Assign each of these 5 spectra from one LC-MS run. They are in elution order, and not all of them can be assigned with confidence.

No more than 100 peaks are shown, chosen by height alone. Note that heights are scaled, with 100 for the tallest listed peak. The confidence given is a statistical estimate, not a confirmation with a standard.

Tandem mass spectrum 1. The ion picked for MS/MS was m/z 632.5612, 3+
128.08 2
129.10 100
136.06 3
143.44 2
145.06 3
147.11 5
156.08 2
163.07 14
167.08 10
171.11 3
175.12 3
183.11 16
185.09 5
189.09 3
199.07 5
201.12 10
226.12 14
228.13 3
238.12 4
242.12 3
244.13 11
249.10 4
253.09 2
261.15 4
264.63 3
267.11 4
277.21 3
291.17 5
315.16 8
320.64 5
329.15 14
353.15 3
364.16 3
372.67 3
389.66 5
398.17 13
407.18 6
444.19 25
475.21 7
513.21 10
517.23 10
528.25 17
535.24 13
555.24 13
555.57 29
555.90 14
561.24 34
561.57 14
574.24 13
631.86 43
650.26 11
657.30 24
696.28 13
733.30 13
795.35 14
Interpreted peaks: y2 at 163.07, y3 at 291.17, y5 at 535.24, y6 at 650.26, b4 at 528.25, b4²⁺ at 264.63, b5 at 657.30, b5²⁺ at 329.15, b6²⁺ at 372.67, y2-H2O at 145.06, y5-H2O at 517.23, y7-H3PO4 at 733.30, y9-H3PO4²⁺ at 444.19, b5-NH3²⁺ at 320.64, b6-NH3²⁺ at 364.16, b7-H3PO4²⁺ at 407.18
Best match: KFDHESS[Phospho]PGT[Phospho]DEDKSG
Reliability: highly likely
Runners-up: KFDHES[Phospho]SPGT[Phospho]DEDKSG (less likely); KFDHES[Phospho]S[Phospho]PGTDEDKSG (less likely)
The doubt is over which residue is modified.
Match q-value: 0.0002 | Protein match: Peptidyl-prolyl cis-trans isomerase G (PPIG, Q13427) | Organism: Homo sapiens

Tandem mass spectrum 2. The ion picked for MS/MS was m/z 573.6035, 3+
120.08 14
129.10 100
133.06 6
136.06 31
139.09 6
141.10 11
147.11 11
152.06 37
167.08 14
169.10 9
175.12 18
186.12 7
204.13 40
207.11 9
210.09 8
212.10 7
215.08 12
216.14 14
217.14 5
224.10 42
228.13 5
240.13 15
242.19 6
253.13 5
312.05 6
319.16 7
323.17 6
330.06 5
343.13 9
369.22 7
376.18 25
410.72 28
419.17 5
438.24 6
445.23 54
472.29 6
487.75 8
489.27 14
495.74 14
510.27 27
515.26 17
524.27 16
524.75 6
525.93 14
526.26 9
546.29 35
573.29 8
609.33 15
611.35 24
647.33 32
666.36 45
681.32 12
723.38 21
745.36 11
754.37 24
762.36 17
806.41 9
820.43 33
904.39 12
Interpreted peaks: y1 at 147.11, y2 at 204.13, y3 at 319.16, y4 at 376.18, y5 at 489.27, y6 at 546.29, y7 at 647.33, y8 at 762.36, b2 at 242.19, y1-H2O at 129.10, y2-H2O at 186.12, y15-H3PO4²⁺ at 754.37, b9-H3PO4²⁺ at 487.75, int GLG at 228.13, F immonium at 120.08
Best match: IKEKGS[Phospho]FSDTGLGDGK
Reliability: about even
Runners-up: IKEKGSFS[Phospho]DTGLGDGK (about even)
The doubt is over which residue is modified.
Protein match: Thyroid hormone receptor-associated protein 3 (THRAP3, Q9Y2W1) | Organism: Homo sapiens

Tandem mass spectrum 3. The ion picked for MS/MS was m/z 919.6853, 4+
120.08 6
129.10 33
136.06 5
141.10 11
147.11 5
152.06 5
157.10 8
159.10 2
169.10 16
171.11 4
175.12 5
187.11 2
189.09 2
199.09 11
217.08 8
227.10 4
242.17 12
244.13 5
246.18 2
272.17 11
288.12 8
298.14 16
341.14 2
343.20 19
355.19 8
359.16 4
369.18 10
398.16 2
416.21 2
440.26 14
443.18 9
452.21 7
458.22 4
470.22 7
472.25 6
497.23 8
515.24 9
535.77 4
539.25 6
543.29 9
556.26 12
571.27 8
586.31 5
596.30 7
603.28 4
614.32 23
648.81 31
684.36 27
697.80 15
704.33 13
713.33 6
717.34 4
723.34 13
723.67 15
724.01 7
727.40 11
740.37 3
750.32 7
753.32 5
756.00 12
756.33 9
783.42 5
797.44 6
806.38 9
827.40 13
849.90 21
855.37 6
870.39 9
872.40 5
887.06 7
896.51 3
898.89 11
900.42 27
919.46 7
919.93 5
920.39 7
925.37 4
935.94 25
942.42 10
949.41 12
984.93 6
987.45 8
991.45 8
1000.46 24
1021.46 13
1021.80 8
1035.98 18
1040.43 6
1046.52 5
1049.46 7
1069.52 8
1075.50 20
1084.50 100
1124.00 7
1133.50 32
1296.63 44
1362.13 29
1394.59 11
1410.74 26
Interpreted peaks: y1 at 175.12, y2 at 272.17, y3 at 343.20, y4 at 472.25, y5 at 543.29, y9 at 925.37, y13 at 1394.59, y13²⁺ at 697.80, y16²⁺ at 855.37, y17²⁺ at 898.89, y18²⁺ at 949.41, y19²⁺ at 984.93, y20²⁺ at 1049.46, y22²⁺ at 1133.50, y22³⁺ at 756.00, b2 at 157.10, b3 at 244.13, b6 at 515.24, b7 at 614.32, b8 at 727.40, b14 at 1410.74, b30³⁺ at 1021.46, y8-H3PO4 at 740.37, y9-H3PO4 at 827.40, y10-H3PO4 at 942.42, y11-H3PO4²⁺ at 535.77, y13-H3PO4 at 1296.63, y13-H3PO4²⁺ at 648.81, y14-H3PO4²⁺ at 713.33, y14-H2O²⁺ at 753.32, y16-H3PO4²⁺ at 806.38, y17-H3PO4²⁺ at 849.90, y18-H3PO4²⁺ at 900.42, y19-H3PO4²⁺ at 935.94, y20-H3PO4²⁺ at 1000.46, y20-H2O²⁺ at 1040.43, y21-H3PO4²⁺ at 1035.98, y22-H3PO4²⁺ at 1084.50, y27-H3PO4²⁺ at 1362.13, b6-H2O at 497.23, b7-H2O at 596.30, a2 at 129.10, int PA-CO at 141.10, int PA at 169.10, int AV at 171.11, int VS at 187.11, int TS at 189.09, int SE at 217.08, int EP at 227.10, int SEA at 288.12, int PAE at 298.14, int SEAA at 359.16, int PAEA at 369.18, int PSEE at 443.18, int PEKD at 470.22, int PSEEL at 556.26, y22³⁺ M+1 at 756.33, b30³⁺ M+1 at 1021.80
Best match: GVSEAAVLKPSEELPAEATSSVEPEKDSGS[Phospho]AAEAPR
Reliability: more likely than not
Runners-up: GVSEAAVLKPSEELPAEATSSVEPEKDS[Phospho]GSAAEAPR (less likely)
The doubt is over which residue is modified.
Protein match: SR-related and CTD-associated factor 4 (SCAF4, O95104) | Organism: Homo sapiens

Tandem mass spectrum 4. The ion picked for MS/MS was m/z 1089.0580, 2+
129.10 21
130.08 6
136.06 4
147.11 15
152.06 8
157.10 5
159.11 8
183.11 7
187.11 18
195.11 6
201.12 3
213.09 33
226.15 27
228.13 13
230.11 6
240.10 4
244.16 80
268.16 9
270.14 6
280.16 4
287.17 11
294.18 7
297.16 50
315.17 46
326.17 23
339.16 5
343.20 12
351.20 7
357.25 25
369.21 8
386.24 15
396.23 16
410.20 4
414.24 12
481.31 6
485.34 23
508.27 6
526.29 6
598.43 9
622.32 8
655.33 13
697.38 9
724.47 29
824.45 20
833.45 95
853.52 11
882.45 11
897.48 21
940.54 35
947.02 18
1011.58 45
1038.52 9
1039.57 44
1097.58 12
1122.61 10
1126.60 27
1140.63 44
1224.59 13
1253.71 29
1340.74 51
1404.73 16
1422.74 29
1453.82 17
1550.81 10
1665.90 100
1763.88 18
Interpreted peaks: y1 at 147.11, y2 at 244.16, y3 at 357.25, y4 at 485.34, y5 at 598.43, y9 at 1038.52, y16 at 1763.88, y16²⁺ at 882.45, b2 at 187.11, b4 at 343.20, b5 at 414.24, y1-H2O at 129.10, y7-H3PO4 at 724.47, y8-H3PO4 at 853.52, y9-H3PO4 at 940.54, y10-H3PO4 at 1011.58, y11-H3PO4 at 1140.63, y12-H3PO4 at 1253.71, y13-H3PO4 at 1340.74, y14-H3PO4 at 1453.82, y16-H3PO4 at 1665.90, y16-H3PO4²⁺ at 833.45, y18-H3PO4²⁺ at 897.48, y19-H3PO4²⁺ at 947.02, b3-H2O at 268.16, b5-H2O at 396.23, a2 at 159.11, a5 at 386.24, int VG at 157.10, int LS at 201.12, int PD at 213.09, int VGA at 228.13, int SVGA at 315.17, int PDL at 326.17, int PDLSL at 526.29, int PDLSLE at 655.33
Best match: VSVGAPDLSLEASEGS[Phospho]IKLPK
Reliability: highly likely
Protein match: Neuroblast differentiation-associated protein AHNAK (AHNAK, Q09666) | Organism: Homo sapiens

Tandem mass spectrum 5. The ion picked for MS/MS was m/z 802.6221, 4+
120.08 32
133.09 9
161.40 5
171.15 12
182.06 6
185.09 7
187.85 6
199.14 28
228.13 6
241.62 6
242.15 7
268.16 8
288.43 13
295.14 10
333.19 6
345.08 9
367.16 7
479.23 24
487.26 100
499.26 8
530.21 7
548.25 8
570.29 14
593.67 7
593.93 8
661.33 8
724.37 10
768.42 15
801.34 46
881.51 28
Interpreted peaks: y3 at 333.19, y5 at 487.26, b2 at 199.14, b8 at 768.42, b9 at 881.51, y6-H3PO4 at 570.29, a2 at 171.15, int VQ at 228.13, int QL at 242.15, int PPGD at 367.16, F immonium at 120.08
Best match: VVLGDGVQLPPGDYSTT[Phospho]PGGTLFSTT[Phospho]PGGTR
Reliability: less likely
Runners-up: VVLGDGVQLPPGDYS[Phospho]TTPGGTLFSTT[Phospho]PGGTR (less likely); VVLGDGVQLPPGDYST[Phospho]TPGGTLFSTT[Phospho]PGGTR (less likely); VVLGDGVQLPPGDYSTTPGGT[Phospho]LFSTT[Phospho]PGGTR (less likely)
The doubt is over which residue is modified.

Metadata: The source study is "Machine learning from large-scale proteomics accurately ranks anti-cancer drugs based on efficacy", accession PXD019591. The sample material stems from Homo sapiens. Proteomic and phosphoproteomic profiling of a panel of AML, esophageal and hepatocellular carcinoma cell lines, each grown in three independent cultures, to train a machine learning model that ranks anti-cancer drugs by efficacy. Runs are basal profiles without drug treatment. Sample details: material: cancer cell line. The proteins were cleaved with trypsin. Acquisition instrument: Q Exactive Plus.